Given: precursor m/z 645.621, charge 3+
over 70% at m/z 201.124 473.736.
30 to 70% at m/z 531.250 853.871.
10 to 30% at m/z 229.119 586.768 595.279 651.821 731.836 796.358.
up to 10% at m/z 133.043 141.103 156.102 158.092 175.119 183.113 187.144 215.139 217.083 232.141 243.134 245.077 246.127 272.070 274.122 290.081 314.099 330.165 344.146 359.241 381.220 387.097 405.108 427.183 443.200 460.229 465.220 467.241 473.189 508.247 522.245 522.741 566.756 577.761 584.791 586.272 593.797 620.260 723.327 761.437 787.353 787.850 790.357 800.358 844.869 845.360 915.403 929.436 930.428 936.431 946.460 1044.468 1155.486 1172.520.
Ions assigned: 133.043 [Imm-C(cam)], 158.092 [y1-NH3], 175.119 [y1], 201.124 [a2], 217.083 [int. DE-CO], 229.119 [b2], 232.141 [y2], 245.077 [int. DE], 246.127 [int. C(+57.02)L-CO], 272.070 [int. EC(+57.02)-H2O], 274.122 [int. C(+57.02)L], 290.081 [int. EC(+57.02)], 344.146 [b3], 387.097 [int. DEC(+57.02)-H2O], 405.108 [int. DEC(+57.02)], 443.200 [y4-NH3], 460.229 [y4], 465.220 [y8-NH3++], 473.189 [b4], 473.736 [y8++], 522.741 [y9-NH3++], 531.250 [y9++], 586.768 [y10-NH3++], 595.279 [y10++], 620.260 [y5], 651.821 [y11++], 723.327 [y12-NH3++], 731.836 [y12++], 787.353 [y13-H2O++], 787.850 [y13-NH3++], 796.358 [y13++], 844.869 [y14-H2O++], 845.360 [y14-NH3++], 853.871 [y14++], 929.436 [y8-NH3], 946.460 [y8], 1044.468 [y9-NH3], 1172.520 [y10-NH3]
Suggested sequence: DIDEC(+57.02)LQN(+0.98)GRIC(+57.02)NNGR - 0.99
Calculated mass: 1933.8371 Da
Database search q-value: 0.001
Precursor neutral mass: 1933.841 Da
Residues whose order the peaks leave open: D1-I2, G9-I11

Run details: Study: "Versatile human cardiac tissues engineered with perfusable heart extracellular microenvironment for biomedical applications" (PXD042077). The specimen is from Sus scrofa domesticus. Conditions of this sample: material: decellularized heart extracellular matrix hydrogel. Digested with trypsin. For these measurements the instrument was Q Exactive HF and fragmentation was done by HCD.